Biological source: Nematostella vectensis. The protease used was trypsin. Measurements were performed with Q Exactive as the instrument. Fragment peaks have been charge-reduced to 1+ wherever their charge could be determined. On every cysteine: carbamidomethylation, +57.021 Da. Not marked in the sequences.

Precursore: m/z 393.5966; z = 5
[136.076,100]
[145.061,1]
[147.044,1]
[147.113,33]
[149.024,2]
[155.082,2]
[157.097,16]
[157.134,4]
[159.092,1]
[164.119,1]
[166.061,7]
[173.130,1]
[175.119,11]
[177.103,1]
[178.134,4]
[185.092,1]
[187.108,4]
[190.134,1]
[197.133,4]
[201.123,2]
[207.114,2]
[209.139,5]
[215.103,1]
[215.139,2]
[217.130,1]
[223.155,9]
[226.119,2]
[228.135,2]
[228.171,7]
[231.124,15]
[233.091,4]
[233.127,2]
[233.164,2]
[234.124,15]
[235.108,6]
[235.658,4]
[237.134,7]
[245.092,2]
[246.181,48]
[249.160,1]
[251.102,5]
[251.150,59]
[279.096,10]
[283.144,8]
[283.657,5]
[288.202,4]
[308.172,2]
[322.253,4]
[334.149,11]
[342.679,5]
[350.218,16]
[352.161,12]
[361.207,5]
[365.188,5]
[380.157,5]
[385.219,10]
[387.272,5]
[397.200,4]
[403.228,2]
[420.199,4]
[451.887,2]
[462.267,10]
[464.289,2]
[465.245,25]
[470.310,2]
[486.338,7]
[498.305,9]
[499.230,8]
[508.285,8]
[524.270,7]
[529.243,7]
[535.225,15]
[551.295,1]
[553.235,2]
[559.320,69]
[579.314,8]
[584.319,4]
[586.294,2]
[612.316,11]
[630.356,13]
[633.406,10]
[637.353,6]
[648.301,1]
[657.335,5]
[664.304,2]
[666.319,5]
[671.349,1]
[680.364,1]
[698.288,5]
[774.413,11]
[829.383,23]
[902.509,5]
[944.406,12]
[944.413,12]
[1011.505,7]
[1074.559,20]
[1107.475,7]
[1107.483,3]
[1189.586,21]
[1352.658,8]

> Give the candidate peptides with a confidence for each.
  LHVDFYDGDKHLYDVK | very strong, 99%

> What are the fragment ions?
y1 = 147.11, y2 = 246.18, y3 = 361.21, y4 = 524.27, y5 = 637.35, y6 = 774.41, y7 = 902.51, y9 = 1074.56, y10 = 1189.59, y10^3+ = 397.20, y11 = 1352.66, b2 = 251.15, b3 = 350.22, b4 = 465.25, b4^2+ = 233.13, b5 = 612.32, b11^2+ = 664.30, y2-H2O = 228.17, y10-H2O^2+ = 586.29, a2 = 223.16, a5 = 584.32, internal VD-CO = 187.11, internal HV-CO = 209.14, internal VD = 215.10, internal HV = 237.13, internal YD-CO = 251.10, internal YD = 279.10, internal HVD = 352.16, internal HVDF = 499.23, internal HLYD = 529.24, immonium Y = 136.08

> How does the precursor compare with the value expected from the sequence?
The calculated m/z is 393.5968, so the error is -0.5 ppm.

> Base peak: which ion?
Peak at m/z 136.076, assigned immonium Y: the immonium ion of tyrosine.